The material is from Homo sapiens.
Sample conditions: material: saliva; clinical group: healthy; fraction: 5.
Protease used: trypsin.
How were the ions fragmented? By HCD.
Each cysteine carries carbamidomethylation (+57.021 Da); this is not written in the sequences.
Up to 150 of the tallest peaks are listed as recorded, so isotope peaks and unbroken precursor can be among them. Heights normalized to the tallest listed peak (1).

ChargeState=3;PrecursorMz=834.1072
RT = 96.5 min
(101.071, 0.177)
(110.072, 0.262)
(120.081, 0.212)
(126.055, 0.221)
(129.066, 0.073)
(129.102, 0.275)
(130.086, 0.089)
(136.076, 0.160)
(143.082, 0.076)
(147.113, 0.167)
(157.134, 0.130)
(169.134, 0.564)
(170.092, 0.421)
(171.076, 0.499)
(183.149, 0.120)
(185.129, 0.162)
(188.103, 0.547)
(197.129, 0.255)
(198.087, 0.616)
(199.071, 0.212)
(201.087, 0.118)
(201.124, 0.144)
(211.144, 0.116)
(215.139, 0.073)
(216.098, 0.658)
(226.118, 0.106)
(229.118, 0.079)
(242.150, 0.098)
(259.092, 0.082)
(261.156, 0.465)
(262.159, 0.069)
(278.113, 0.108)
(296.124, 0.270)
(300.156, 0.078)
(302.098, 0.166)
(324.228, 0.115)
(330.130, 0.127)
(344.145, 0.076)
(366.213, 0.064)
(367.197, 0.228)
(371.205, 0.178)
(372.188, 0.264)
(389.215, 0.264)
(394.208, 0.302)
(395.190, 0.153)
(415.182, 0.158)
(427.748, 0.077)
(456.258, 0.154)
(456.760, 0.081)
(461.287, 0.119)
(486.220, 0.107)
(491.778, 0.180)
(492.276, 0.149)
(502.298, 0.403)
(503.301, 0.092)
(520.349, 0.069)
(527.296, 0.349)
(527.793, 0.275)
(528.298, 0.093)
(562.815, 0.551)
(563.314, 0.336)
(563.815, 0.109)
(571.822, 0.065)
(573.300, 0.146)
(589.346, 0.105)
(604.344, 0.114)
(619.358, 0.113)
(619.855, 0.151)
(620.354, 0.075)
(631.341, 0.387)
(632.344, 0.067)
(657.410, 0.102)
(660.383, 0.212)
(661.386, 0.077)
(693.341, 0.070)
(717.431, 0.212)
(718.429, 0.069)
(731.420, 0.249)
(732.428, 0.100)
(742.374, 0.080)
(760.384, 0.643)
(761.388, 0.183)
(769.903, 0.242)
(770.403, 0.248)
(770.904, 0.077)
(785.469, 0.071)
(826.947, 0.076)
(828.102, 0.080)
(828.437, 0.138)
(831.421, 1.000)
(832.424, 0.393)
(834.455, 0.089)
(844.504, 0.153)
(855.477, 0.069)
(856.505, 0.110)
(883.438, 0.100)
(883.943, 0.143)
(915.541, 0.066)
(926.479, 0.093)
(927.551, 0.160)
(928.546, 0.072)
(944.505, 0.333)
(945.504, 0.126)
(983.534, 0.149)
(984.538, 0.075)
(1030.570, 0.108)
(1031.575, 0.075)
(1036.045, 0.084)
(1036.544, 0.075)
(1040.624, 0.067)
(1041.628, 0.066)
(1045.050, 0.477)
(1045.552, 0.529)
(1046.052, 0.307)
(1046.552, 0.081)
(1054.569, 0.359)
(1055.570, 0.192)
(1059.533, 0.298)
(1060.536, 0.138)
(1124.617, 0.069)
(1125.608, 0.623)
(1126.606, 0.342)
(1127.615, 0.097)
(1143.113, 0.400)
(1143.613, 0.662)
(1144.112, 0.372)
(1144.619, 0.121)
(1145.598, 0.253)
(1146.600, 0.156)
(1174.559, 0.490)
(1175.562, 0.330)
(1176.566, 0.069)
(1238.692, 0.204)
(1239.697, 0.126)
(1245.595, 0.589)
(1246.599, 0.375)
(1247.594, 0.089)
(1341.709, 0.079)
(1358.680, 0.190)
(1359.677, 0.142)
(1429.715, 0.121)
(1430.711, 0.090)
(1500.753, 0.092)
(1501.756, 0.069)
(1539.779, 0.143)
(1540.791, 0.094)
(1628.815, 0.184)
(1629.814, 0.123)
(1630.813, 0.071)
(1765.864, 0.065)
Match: QSPVPILHGAAALADDLAEELQNK
ID confidence: near certain
Mods: none | Cleavages seen: 18 of 23 | Protein: MAGUK p55 subfamily member 7 (MPP7, Q5T2T1) | Location: 63-86 | Stretches of unproven order: Q1-S2, P3-V4, P5-L7, G9-A10
Fragment assignments: 147.113: y1 | 261.156: y2 | 389.215: y3 | 502.298: y4 | 631.341: y5 | 760.384: y6 | 831.421: y7 | 944.505: y8 | 1059.533: y9 | 1174.559: y10 | 1245.595: y11 | 1358.680: y12 | 1429.715: y13 | 1500.753: y14 | 1628.815: y16 | 1765.864: y17 | 883.438: y17²⁺ | 1045.050: y20²⁺ | 1143.113: y22²⁺ | 216.098: b2 | 571.822: b12²⁺ | 129.102: y1-H2O | 130.086: y1-NH3 | 371.205: y3-H2O | 372.188: y3-NH3 | 742.374: y6-H2O | 1036.045: y20-H2O²⁺ | 198.087: b2-H2O | 199.071: b2-NH3 | 296.124: b3-NH3 | 394.208: b4-H2O | 395.190: b4-NH3 | 604.344: b6-H2O | 717.431: b7-H2O | 855.477: b8-NH3 | 427.748: b8-H2O²⁺ | 456.258: b9-H2O²⁺ | 983.534: b10-NH3 | 491.778: b10-H2O²⁺ | 1054.569: b11-NH3 | 527.296: b11-H2O²⁺ | 1124.617: b12-H2O | 1125.608: b12-NH3 | 562.815: b12-H2O²⁺ | 1238.692: b13-NH3 | 619.358: b13-H2O²⁺ | 1539.779: b16-NH3 | 769.903: b16-H2O²⁺ | 101.071: a1 | 188.103: a2 | 828.102: precursor-H2O³⁺ | 828.437: precursor-NH3³⁺ | 129.066: internal GA | 143.082: internal AA | 157.134: internal AL-CO | 169.134: internal PV-CO | 183.149: internal PI-CO | 185.129: internal AL | 197.129: internal PV | 201.087: internal AE | 201.124: internal DL-CO | 211.144: internal PI | 229.118: internal DL | 242.150: internal LQ | 259.092: internal EE | 300.156: internal LAD | 302.098: internal ADD | 324.228: internal PIL | 330.130: internal AEE | 344.145: internal DDL | 415.182: internal LADD | 461.287: internal PILH | 520.349: internal PVPIL | 589.346: internal PILHGA | 657.410: internal PVPILH | 110.072: immonium H | 262.159: y2 isotope | 456.760: b9-H2O²⁺ isotope | 492.276: b10-H2O²⁺ isotope | 503.301: y4 isotope | 527.793: b11-H2O²⁺ isotope | 528.298: b11-H2O²⁺ 2nd isotope | 563.314: b12-H2O²⁺ isotope | 563.815: b12-H2O²⁺ 2nd isotope | 619.855: b13-H2O²⁺ isotope | 620.354: b13-H2O²⁺ 2nd isotope | 632.344: y5 isotope | 718.429: b7-H2O isotope | 761.388: y6 isotope | 770.403: b16-H2O²⁺ isotope | 770.904: b16-H2O²⁺ 2nd isotope | 832.424: y7 isotope | 883.943: y17²⁺ isotope | 945.504: y8 isotope | 984.538: b10-NH3 isotope | 1036.544: y20-H2O²⁺ isotope | 1045.552: y20²⁺ isotope | 1046.052: y20²⁺ 2nd isotope | 1046.552: y20²⁺ 3rd isotope | 1055.570: b11-NH3 isotope | 1060.536: y9 isotope | 1126.606: b12-NH3 isotope | 1127.615: b12-NH3 2nd isotope | 1143.613: y22²⁺ isotope | 1144.112: y22²⁺ 2nd isotope | 1144.619: y22²⁺ 3rd isotope | 1175.562: y10 isotope | 1176.566: y10 2nd isotope | 1239.697: b13-NH3 isotope | 1246.599: y11 isotope | 1247.594: y11 2nd isotope | 1359.677: y12 isotope | 1430.711: y13 isotope | 1501.756: y14 isotope | 1540.791: b16-NH3 isotope | 1629.814: y16 isotope | 1630.813: y16 2nd isotope